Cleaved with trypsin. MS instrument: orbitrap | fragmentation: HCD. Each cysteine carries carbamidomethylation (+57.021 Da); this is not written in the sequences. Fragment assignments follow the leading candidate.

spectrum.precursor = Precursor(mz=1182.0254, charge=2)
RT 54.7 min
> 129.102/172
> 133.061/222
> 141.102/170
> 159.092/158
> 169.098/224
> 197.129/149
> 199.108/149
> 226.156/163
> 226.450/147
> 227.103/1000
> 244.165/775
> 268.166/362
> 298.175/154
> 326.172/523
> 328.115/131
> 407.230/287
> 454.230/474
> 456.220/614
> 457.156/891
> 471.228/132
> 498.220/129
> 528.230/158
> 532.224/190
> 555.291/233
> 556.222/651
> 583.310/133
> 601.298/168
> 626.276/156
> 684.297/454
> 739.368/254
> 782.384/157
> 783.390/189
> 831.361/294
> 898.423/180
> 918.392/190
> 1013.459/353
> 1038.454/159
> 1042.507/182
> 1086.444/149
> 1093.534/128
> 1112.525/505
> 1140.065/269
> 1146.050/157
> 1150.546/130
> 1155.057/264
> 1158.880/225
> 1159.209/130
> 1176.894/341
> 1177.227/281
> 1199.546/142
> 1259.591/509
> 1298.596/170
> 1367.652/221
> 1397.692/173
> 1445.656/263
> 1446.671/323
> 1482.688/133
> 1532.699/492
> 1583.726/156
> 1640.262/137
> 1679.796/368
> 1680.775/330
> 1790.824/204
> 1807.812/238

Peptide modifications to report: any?
No modification to report.

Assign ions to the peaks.
159.092 [imm. W]; 199.108 [internal-PE-CO]; 227.103 [internal-PE]; 326.172 [internal-PEV]; 328.115 [b3]; 454.230 [internal-PEVQ]; 456.220 [y4]; 457.156 [b4]; 528.230 [a5]; 555.291 [y5]; 556.222 [b5]; 601.298 [internal-PEVQF]; 684.297 [b6]; 783.390 [y7]; 831.361 [b7]; 898.423 [y8]; 918.392 [b8]; 1013.459 [y9]; 1086.444 [b9-H2O]; 1112.525 [y10]; 1259.591 [y11]; 1445.656 [y12]; 1446.671 [y12 iso1]; 1532.699 [y13]; 1679.796 [y14]; 1790.824 [y15-NH3]; 1807.812 [y15]

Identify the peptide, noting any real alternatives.
- DDPEVQFSWFVDDVEVHTAQ, 0.99

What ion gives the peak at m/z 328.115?
That's b3 at m/z 328.115, in other words the first 3 residues (DDP), charge 1+.

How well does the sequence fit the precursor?
The expected m/z is 1182.0268, making the error -1.2 ppm.

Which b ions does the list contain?
b3, b4, b5, b6, b7 and b8.

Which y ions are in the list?
y4, y5, y7, y8, y9, y10, y11, y12, y13, y14 and y15.